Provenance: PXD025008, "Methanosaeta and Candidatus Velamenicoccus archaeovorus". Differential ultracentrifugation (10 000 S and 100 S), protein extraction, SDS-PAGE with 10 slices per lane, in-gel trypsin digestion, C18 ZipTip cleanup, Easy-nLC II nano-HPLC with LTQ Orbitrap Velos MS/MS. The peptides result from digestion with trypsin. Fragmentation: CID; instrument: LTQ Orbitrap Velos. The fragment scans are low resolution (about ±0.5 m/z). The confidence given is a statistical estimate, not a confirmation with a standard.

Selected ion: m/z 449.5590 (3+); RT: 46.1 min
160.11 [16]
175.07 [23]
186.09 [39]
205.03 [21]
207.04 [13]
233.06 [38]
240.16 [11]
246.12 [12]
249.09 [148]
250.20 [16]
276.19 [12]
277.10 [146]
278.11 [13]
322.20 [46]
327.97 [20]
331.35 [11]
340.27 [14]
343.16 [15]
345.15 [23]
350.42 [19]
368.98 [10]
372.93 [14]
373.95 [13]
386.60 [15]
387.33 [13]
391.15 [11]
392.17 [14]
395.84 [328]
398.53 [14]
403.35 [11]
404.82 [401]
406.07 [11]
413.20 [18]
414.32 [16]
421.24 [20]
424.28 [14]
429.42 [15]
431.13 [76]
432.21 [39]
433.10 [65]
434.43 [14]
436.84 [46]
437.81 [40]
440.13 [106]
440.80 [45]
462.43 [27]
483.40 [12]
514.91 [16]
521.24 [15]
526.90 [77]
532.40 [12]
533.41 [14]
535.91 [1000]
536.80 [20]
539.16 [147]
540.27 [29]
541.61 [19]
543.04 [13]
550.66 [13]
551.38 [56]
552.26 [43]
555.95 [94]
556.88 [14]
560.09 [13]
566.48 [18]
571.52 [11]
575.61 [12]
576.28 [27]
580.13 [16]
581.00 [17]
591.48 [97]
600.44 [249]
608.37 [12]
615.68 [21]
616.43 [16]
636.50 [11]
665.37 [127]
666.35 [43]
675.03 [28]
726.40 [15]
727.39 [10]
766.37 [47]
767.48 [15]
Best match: FEFDEKTGFVK 0.99
Modified residues: none
Formula: C64H91N13O19
Calculated monoisotopic mass: 1345.6554 Da
Intensity explained: 60%
Bond coverage: 4 of 10
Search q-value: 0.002
Observed mass: 1345.655 Da
Order taken from the database: E5-K11
Peak annotations: 249.09 a2, 277.10 b2, 395.84 y7-H2O(2+) or a3, 404.82 y7(2+), 440.13 b7-H2O(2+), 462.43 y8(2+), 535.91 y9(2+), 539.16 b4, 540.27 b4 M+1, 591.48 y10-H2O(2+), 600.44 y10(2+)